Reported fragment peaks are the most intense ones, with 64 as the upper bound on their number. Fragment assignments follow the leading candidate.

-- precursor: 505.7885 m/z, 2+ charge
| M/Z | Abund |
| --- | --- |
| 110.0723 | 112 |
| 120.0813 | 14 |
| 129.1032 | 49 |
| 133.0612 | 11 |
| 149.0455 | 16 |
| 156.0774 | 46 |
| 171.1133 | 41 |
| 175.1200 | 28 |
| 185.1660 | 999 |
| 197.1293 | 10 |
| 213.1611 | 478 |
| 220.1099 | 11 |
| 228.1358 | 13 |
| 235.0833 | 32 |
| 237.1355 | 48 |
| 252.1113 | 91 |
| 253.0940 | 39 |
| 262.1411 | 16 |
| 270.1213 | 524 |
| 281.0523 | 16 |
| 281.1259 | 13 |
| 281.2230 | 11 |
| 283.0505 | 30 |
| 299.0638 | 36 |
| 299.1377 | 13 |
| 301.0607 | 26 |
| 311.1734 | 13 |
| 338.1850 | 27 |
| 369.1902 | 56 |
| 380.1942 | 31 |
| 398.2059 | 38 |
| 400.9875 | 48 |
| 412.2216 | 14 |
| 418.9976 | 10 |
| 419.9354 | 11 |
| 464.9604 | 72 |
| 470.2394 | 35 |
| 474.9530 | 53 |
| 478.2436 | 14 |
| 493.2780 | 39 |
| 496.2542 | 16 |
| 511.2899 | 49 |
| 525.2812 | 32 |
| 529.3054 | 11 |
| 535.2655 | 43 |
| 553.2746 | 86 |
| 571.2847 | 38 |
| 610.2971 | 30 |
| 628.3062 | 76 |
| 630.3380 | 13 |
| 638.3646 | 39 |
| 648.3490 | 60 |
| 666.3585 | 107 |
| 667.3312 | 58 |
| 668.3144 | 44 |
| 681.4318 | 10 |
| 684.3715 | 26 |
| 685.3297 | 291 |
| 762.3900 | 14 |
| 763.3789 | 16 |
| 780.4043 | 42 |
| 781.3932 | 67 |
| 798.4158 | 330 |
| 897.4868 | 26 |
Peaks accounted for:
  110.07 immonium H
  133.06 y1
  171.11 int(LG)
  185.17 a2
  213.16 b2
  228.14 int(LGG)
  237.14 int(VH)
  252.11 y2-H2O
  253.09 y2-NH3
  270.12 y2
  338.19 int(TVH)
  369.19 y3
  470.24 y4
  553.27 y5-H2O
  571.28 y5
  610.30 y6-H2O
  628.31 y6
  685.33 y7
  780.40 y8-H2O
  781.39 y8-NH3
  798.42 y8
  897.49 y9
Match: IVLGGTTVHN - high
Modified residues: none
Theoretical neutral mass: 1009.5556 Da
Intensity explained: 74%
Backbone bonds with an ion: 9 of 9
Residues the ladder does not order: none

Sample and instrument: The sample was obtained from Homo sapiens. The fragmentation method was HCD.